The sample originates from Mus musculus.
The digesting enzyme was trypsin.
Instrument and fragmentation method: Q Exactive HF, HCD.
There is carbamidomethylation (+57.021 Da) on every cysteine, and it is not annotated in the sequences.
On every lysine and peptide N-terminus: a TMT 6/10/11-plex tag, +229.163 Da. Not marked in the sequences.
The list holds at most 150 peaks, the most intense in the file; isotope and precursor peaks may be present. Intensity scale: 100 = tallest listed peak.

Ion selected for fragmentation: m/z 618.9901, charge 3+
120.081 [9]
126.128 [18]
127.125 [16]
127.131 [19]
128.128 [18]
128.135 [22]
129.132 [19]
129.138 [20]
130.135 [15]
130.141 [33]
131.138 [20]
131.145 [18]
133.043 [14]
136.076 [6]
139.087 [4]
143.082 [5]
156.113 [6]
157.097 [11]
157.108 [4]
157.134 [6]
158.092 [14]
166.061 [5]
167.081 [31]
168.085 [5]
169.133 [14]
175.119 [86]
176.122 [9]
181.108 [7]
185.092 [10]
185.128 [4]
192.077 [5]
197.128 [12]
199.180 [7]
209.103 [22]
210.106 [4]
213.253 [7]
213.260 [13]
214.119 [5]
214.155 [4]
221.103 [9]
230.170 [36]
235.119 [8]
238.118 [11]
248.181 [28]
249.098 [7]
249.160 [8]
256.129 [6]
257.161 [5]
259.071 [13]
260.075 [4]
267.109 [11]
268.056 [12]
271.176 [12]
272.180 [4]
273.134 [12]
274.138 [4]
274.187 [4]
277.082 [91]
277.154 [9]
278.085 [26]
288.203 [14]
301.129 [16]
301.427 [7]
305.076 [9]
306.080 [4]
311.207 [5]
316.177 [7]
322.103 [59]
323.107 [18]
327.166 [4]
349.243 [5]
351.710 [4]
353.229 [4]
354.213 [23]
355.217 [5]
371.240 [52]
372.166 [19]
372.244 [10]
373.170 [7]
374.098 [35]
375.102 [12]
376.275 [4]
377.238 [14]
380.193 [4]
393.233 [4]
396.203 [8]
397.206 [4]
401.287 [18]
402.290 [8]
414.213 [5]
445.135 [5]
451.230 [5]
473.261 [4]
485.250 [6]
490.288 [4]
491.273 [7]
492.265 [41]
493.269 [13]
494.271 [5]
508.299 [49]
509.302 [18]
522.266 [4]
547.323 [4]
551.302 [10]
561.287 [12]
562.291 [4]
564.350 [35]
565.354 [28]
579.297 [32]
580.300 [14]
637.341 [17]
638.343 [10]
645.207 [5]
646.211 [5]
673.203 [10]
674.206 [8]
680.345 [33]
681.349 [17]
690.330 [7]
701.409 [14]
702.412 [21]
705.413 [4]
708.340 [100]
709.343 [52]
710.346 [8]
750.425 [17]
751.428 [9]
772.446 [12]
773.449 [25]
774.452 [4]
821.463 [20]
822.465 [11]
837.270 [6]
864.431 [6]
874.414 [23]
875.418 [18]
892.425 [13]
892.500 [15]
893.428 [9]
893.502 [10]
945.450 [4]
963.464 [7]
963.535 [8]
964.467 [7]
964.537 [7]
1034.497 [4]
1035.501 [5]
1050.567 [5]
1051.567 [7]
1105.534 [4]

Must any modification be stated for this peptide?
No.

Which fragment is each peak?
F immonium at 120.081; reporter at 126.128; reporter at 127.125; reporter at 127.131; reporter at 128.128; reporter at 128.135; reporter at 129.132; reporter at 129.138; reporter at 130.135; reporter at 130.141; reporter at 131.138; reporter at 131.145; y1-H2O at 157.108; y1-NH3 at 158.092; y1 at 175.119; y1 isotope at 176.122; internal-AAA at 214.119; cleaved tag at 230.170; internal-PSA-H2O at 238.118; internal-PSA at 256.129; y2-NH3 at 257.161; y2 at 274.187; internal-PSAA at 327.166; a1 at 349.243; y3-H2O at 353.229; y3-NH3 at 354.213; y3-NH3 isotope at 355.217; y3 at 371.240; y3 isotope at 372.244; b1 at 377.238; internal-LEH at 380.193; internal-ALEH at 451.230; y4-H2O at 490.288; y4-NH3 at 491.273; b2 at 492.265; b2 isotope at 493.269; b2 2nd isotope at 494.271; y4 at 508.299; y4 isotope at 509.302; a3 at 551.302; b3-H2O at 561.287; b3-H2O isotope at 562.291; b3 at 579.297; b3 isotope at 580.300; y5 at 637.341; y5 isotope at 638.343; a4 at 680.345; a4 isotope at 681.349; b4-H2O at 690.330; b4 at 708.340; b4 isotope at 709.343; b4 2nd isotope at 710.346; y6 at 750.425; y6 isotope at 751.428; y7 at 821.463; y7 isotope at 822.465; a6 at 864.431; b6-H2O at 874.414; b6-H2O isotope at 875.418; b6 at 892.425; y8 at 892.500; b6 isotope at 893.428; y8 isotope at 893.502; b7-H2O at 945.450; b7 at 963.464; y9 at 963.535; b7 isotope at 964.467; y9 isotope at 964.537; b8 at 1034.497; b8 isotope at 1035.501; y10 at 1050.567; b9 at 1105.534

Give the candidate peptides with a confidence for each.
FDSEPSAAALEHPVR
Certainty: 99%

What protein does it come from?
Protein SON (Son, Q9QX47), residues 156 to 170.

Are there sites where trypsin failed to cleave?
Count: 0.

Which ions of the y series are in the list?
y1, y2, y3, y4, y5, y6, y7, y8, y9 and y10.